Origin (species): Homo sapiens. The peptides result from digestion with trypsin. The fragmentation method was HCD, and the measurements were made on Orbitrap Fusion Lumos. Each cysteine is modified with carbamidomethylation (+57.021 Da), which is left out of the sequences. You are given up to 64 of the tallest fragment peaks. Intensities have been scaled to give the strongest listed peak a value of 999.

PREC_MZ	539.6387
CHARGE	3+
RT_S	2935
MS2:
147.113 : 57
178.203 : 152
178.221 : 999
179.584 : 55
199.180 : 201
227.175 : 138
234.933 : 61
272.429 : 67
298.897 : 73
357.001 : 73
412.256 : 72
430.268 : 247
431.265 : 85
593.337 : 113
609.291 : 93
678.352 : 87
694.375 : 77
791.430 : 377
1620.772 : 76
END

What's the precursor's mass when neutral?
M = (m/z − 1.00728) × 3 = 1615.894 Da.

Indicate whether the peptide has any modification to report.
Yes, the peptide carries a diglycine remnant of ubiquitin on K4.

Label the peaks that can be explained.
y1+ +K 147.113; y4+ +PSV 430.268; y5+ +Y 593.337; y6+ +T 694.375; y7+ +P 791.430; b2+ +IL 227.175; y4-H2O+ 412.256; a2+ 199.180

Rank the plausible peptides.
ILQK(gg)TQPTYPSVK
Est. probability: 0.99

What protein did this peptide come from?
NF-kappa-B-repressing factor (NKRF, O15226), residues 408 to 420.